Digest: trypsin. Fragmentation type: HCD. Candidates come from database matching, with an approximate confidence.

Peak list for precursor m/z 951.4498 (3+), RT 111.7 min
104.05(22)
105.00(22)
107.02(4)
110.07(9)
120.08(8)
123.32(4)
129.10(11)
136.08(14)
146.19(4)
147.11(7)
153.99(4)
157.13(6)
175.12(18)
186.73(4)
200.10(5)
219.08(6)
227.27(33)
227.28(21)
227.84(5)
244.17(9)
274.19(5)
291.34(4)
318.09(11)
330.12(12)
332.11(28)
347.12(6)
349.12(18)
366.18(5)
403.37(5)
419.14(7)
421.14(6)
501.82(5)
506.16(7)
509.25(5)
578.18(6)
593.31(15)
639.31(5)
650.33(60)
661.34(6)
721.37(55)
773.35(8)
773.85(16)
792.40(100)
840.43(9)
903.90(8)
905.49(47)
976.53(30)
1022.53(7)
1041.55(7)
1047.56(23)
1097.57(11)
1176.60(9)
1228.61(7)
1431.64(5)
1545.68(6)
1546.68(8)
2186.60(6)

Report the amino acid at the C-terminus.
R = arginine.

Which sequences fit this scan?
{"YPHIDTLSLGMSDDMEAAIAAGSTMVR": "almost certain, 99%"}

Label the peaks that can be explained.
ion	m/z
y(1) +R	175.12
y(2) +V	274.19
y(5) +STM	593.31
y(6) +G	650.33
y(7) +A	721.37
y(8) +A	792.40
y(9) +I	905.49
y(10) +A	976.53
y(11) +A	1047.56
y(12) +E	1176.60
b(7)	840.43
b(10) +SLG	1097.57
b(11) +M	1228.61
b(14) +SDD	1545.68
b(14) 2+	773.35
b(9)-H2O	1022.53
internal-AAG	200.10
internal-MS	219.08
internal-SDD	318.09
internal-HID	366.18
imm M	104.05
imm H	110.07
imm Y	136.08
b(14) 13C	1546.68

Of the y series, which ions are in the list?
y1, y2, y5, y6, y7, y8, y9, y10, y11 and y12.

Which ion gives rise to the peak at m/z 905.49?
The peak at m/z 905.49 is y(9): the last 9 residues (IAAGSTMVR), charge 1+.

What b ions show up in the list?
b7, b10, b11 and b14.